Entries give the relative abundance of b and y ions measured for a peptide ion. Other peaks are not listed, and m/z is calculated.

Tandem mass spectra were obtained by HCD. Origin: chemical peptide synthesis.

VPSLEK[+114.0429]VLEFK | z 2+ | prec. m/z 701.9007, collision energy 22
147.113; 7 y1 / 197.128; 7 b2 / 284.160; 4 b3
294.181; 25 y2 / 397.245; 5 b4 / 423.224; 15 y3
526.287; 6 b5 / 536.308; 7 y4 / 603.840; 19 y9(2+)
628.848; 2 b10(2+) / 635.376; 7 y5 / 652.366; 100 y10(2+)
768.425; 6 b6 / 867.493; 6 b7 / 877.514; 8 y6
980.578; 15 b8 / 1006.557; 12 y7 / 1109.620; 20 b9
1119.641; 6 y8 / 1206.673; 18 y9 / 1256.688; 9 b10
1303.726; 3 y10

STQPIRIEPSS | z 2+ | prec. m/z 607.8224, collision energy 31
106.050; 2 y1 / 189.087; 9 b2 / 193.082; 5 y2
290.135; 40 y3 / 317.146; 4 b3 / 419.177; 2 y4
449.753; 5 y8(2+) / 463.259; 1 b8(2+) / 511.785; 2 b9(2+)
513.783; 1 y9(2+) / 683.383; 3 b6 / 688.362; 6 y6
796.468; 4 b7 / 801.446; 2 y7 / 898.499; 100 y8
925.510; 37 b8 / 1026.558; 8 y9 / 1109.595; 1 b10

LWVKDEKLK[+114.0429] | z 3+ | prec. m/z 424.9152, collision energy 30
261.156; 33 y1 / 300.171; 100 b2 / 374.240; 20 y2
399.239; 8 b3 / 437.753; 57 y6(2+) / 450.253; 6 b7(2+)
487.287; 39 y7(2+) / 502.335; 11 y3 / 506.795; 4 b8(2+)
527.334; 2 b4 / 580.327; 62 y8(2+) / 631.377; 16 y4
642.361; 20 b5 / 746.404; 51 y5 / 771.404; 4 b6
874.499; 32 y6 / 899.499; 10 b7 / 973.568; 6 y7
1012.583; 4 b8

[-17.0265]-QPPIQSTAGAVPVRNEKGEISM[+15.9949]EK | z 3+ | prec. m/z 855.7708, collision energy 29
147.113; 11 y1 / 209.092; 42 b2 / 276.155; 4 y2
306.145; 28 b3 / 419.229; 30 b4 / 423.191; 6 y3
510.223; 10 y4 / 547.287; 24 b5 / 623.307; 9 y5
634.320; 10 b6 / 766.891; 45 y13(2+) / 809.371; 8 y7
816.425; 15 y14(2+) / 851.943; 6 y15(2+) / 880.454; 27 y16(2+)
907.481; 4 b18(2+) / 915.973; 34 y17(2+) / 937.466; 8 y8
966.496; 34 y18(2+) / 1010.012; 100 y19(2+) / 1033.531; 13 b11
1074.042; 46 y20(2+) / 1130.584; 10 b12 / 1179.110; 20 y22(2+)

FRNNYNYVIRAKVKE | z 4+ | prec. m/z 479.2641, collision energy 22
148.060; 4 y1 / 266.635; 7 b4(2+) / 276.155; 4 y2
304.177; 2 b2 / 314.875; 2 y8(3+) / 348.167; 18 b5(2+)
369.229; 9 y9(3+) / 405.188; 19 b6(2+) / 407.243; 7 y10(3+)
418.220; 4 b3 / 422.274; 40 y7(2+) / 461.598; 14 y11(3+)
471.246; 30 b11(3+) / 471.808; 72 y8(2+) / 486.720; 7 b7(2+)
532.263; 44 b4 / 553.340; 93 y9(2+) / 589.660; 5 y14(3+)
610.362; 100 y10(2+) / 691.893; 4 y11(2+) / 695.326; 11 b5
809.369; 7 b6

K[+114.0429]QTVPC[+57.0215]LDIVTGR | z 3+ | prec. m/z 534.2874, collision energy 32
175.119; 7 y1 / 232.140; 8 y2 / 273.174; 1 y5(2+)
286.164; 2 b4(2+) / 333.188; 41 y3 / 334.690; 3 b5(2+)
371.204; 10 b2 / 414.705; 3 b6(2+) / 432.257; 100 y4
467.245; 1 y8(2+) / 472.251; 14 b3 / 515.771; 27 y9(2+)
528.761; 2 b8(2+) / 545.341; 61 y5 / 571.320; 89 b4
660.367; 92 y6 / 668.373; 8 b5 / 773.452; 31 y7
828.403; 19 b6 / 933.482; 10 y8 / 941.487; 2 b7
1030.535; 7 y9 / 1056.514; 9 b8 / 1169.598; 1 b9

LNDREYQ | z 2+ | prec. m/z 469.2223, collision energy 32
147.076; 30 y1 / 228.134; 7 b2 / 310.140; 5 y2
595.283; 13 y4 / 628.305; 14 b5 / 710.310; 43 y5
791.368; 19 b6 / 824.353; 100 y6

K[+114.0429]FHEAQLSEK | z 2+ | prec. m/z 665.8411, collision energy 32
147.113; 42 y1 / 276.155; 25 y2 / 363.187; 49 y3
390.214; 23 b2 / 471.238; 51 y8(2+) / 476.271; 18 y4
527.273; 23 b3 / 656.315; 31 b4 / 675.367; 24 y6
804.410; 44 y7 / 855.411; 51 b6 / 941.469; 100 y8
968.495; 38 b7 / 1055.527; 24 b8 / 1088.537; 29 y9

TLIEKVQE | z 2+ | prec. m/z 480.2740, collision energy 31
148.060; 11 y1 / 215.139; 69 b2 / 276.119; 17 y2
503.282; 30 y4 / 632.325; 55 y5 / 684.429; 11 b6
745.409; 100 y6

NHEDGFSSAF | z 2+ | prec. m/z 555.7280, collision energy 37
166.086; 100 y1 / 237.123; 23 y2 / 252.109; 50 b2
381.152; 24 b3 / 496.179; 15 b4 / 553.200; 63 b5
700.269; 29 b6 / 787.301; 5 b7 / 874.333; 4 b8
945.370; 2 b9